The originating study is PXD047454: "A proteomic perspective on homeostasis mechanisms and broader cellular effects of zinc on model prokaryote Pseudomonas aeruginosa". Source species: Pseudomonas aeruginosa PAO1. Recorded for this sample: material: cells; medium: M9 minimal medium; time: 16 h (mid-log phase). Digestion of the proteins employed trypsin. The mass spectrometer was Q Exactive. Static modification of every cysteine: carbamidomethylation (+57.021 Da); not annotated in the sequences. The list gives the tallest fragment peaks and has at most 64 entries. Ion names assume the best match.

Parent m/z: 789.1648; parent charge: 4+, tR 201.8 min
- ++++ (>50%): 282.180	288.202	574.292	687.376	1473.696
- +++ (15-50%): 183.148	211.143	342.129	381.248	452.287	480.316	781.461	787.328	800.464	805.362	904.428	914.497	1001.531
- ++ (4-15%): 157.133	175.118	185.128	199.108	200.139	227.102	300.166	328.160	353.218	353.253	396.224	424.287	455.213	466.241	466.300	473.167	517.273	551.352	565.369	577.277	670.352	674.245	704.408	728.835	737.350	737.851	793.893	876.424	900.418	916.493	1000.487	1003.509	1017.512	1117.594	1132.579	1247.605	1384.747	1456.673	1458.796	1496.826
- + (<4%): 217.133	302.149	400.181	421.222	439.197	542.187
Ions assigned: 175.118 (y1 +R), 288.202 (y2 +L), 517.273 (y4 +ND), 574.292 (y5 +G), 687.376 (y6 +I), 800.464 (y7 +I), 914.497 (y8 +N), 1001.531 (y9 +S), 1132.579 (y10 +M), 1247.605 (y11 +D), 1473.696 (y13 +PE), 737.350 (y13(2+)), 793.893 (y14(2+) +L), 185.128 (b2 +AI), 282.180 (b3 +P), 466.300 (b5 +IA), 565.369 (b6 +V), 670.352 (y6-17), 1456.673 (y13-17), 728.835 (y13-17(2+)), 157.133 (a2), 183.148 (internal IP-28), 199.108 (internal PE-28), 211.143 (internal IP), 227.102 (internal PE), 302.149 (internal PFG), 328.160 (internal GGNV), 342.129 (internal PED), 381.248 (internal PIAV), 400.181 (internal IGND), 455.213 (internal LPED), 473.167 (internal PEDM), 480.316 (internal PIAVV), 577.277 (internal PFGFQ), 674.245 (internal PEDMSN)
Best match: AIPIAVVPFGFQGGNVLPEDMSNIIGNDLR
Confidence: very strong
Calculated monoisotopic mass: 3152.6329 Da; Intensity explained: 76%; Bond coverage: 16 of 29; Protein: Tol-Pal system protein TolB (tolB, P50601); Protein positions: 34-63; Organism: Pseudomonas aeruginosa; Observed mass: 3152.630 Da; Residues the ladder does not order: A1-I2, I4-A5, V7-V16, P18-E19, N27-D28